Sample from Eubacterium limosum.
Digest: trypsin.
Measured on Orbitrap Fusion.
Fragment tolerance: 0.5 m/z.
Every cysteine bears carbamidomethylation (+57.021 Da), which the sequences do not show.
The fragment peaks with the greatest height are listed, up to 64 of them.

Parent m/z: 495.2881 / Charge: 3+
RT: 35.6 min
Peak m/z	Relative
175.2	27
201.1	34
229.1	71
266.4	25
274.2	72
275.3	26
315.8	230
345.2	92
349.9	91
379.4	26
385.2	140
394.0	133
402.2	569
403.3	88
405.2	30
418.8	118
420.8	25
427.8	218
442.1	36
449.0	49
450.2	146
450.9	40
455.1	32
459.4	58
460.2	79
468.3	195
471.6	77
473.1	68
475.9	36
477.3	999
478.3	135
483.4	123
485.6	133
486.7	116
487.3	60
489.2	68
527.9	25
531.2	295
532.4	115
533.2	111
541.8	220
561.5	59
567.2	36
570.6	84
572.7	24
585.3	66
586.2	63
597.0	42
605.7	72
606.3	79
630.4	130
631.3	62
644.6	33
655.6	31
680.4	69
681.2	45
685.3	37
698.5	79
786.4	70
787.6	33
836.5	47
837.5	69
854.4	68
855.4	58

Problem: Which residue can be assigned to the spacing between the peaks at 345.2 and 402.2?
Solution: A residue mass of 57.0, that of glycine (G), matches the observed gap of 57.0.

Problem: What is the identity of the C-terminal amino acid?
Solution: That is arginine (R).

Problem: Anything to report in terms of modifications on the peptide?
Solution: No reportable modification.

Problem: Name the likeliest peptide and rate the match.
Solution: ETIQILGVVEGAVR (0.99)

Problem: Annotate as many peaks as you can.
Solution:
* 175.2 = y1+
* 274.2 = y2+
* 315.8 = y6++
* 345.2 = y3+
* 349.9 = b6++
* 394.0 = y8++
* 402.2 = y4+
* 403.3 = y4+ isotope
* 418.8 = b8-H2O++
* 427.8 = b8++
* 450.2 = y9++
* 468.3 = b9-H2O++
* 477.3 = b9++
* 531.2 = y5+
* 532.4 = y5+ isotope
* 541.8 = b10++
* 570.6 = b11++
* 585.3 = b5+
* 630.4 = y6+
* 631.3 = y6+ isotope
* 680.4 = b6-H2O+
* 698.5 = b6+
* 786.4 = y8+
* 787.6 = y8+ isotope
* 836.5 = b8-H2O+
* 854.4 = b8+

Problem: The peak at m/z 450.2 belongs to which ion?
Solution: The signal at m/z 450.2 corresponds to y9++, namely the last 9 residues (LGVVEGAVR), charge 2+.

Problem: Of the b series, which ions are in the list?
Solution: b5, b6, b8, b9, b10 and b11.

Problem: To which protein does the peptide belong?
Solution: Peptidase S24/S26A/S26B/S26C domain-containing protein (B2M23_18065, A0AAC9QXA7), residues 122 to 135.